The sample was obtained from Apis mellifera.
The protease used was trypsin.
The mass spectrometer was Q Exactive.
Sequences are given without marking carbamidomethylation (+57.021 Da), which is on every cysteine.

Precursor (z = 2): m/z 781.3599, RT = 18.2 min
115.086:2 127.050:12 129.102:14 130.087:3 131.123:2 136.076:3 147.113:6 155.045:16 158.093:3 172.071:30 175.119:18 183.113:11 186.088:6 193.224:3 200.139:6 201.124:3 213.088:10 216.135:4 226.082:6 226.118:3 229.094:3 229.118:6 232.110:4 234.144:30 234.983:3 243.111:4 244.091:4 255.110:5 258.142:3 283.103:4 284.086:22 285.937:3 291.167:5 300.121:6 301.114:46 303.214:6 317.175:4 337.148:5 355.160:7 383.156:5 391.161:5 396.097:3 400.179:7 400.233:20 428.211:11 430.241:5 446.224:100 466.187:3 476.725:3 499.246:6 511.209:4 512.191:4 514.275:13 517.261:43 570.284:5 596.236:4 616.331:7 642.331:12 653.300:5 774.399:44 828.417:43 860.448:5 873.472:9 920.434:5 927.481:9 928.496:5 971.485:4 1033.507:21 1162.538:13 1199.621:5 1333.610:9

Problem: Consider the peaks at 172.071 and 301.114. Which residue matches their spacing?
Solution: The spacing comes out at 129.043. That corresponds to glutamate (E), residue mass 129.043.

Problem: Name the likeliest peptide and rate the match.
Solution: {"GNEVECVGTVAPDSK": "99%"}

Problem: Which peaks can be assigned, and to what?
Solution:
m/z 446.224: y(4)
m/z 301.114: b(3)
m/z 774.399: y(8)
m/z 517.261: y(5)
m/z 172.071: b(2)
m/z 234.144: y(2)
m/z 284.086: b(3)-17
m/z 155.045: b(2)-17
m/z 129.102: y(1)-18
m/z 1162.538: y(11)
m/z 183.113: internal TV-18
m/z 428.211: y(4)-18
m/z 213.088: internal PD
m/z 873.472: y(9)
m/z 616.331: y(6)
m/z 400.179: b(4)
m/z 229.118: internal EV
m/z 226.082: internal NE-18
m/z 300.121: internal PDS
m/z 499.246: y(5)-18
m/z 147.113: y(1)
m/z 383.156: b(4)-17
m/z 511.209: b(5)-18
m/z 283.103: b(3)-18
m/z 216.135: y(2)-18
m/z 244.091: internal NE
m/z 201.124: internal TV
m/z 130.087: y(1)-17
m/z 258.142: internal VGT

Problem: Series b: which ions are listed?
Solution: b2, b3 and b4.

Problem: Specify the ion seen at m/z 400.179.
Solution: Ion b(4) is the peak at m/z 400.179: the first 4 residues (GNEV), charge 1+.

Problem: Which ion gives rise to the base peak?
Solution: m/z 446.224 corresponds to y(4), i.e. the last 4 residues (PDSK), charge 1+.

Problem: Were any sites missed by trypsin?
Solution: Zero missed sites.